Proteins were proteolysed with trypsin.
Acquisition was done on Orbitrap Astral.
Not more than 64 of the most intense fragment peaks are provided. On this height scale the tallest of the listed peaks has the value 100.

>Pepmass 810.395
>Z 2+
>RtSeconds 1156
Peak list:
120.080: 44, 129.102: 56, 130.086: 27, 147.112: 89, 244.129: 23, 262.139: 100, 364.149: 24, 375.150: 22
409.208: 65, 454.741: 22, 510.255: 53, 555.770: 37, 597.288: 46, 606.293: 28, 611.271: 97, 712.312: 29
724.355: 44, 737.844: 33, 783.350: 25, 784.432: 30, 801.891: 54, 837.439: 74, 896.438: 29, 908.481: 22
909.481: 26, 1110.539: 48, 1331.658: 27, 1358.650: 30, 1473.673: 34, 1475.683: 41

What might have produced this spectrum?
RAMHDIIASDTFDK
Match confidence: 0.99

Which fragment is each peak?
ion	m/z
y2	262.139
b5	611.271
y1	147.112
b7	837.439
y3	409.208
y1-H2O	129.102
y4	510.255
b10	1110.539
b11-H2O^2	597.288
imm F	120.080
b6	724.355
b10^2	555.770
b13	1473.673
b12	1358.650
y8	896.438
y6	712.312
b11^2	606.293
y1-NH3	130.086
y7	783.350
internal-DTF	364.149
y2-H2O	244.129
b8	908.481
internal-ASDT	375.150
b8^2	454.741

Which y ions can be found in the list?
y1, y2, y3, y4, y6, y7 and y8.

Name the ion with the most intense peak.
That's y2 at m/z 262.139, in other words the last 2 residues (DK), charge 1+.

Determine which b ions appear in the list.
b5, b6, b7, b8, b10, b11, b12 and b13.

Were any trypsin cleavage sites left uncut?
The number of missed sites is 1: after R1.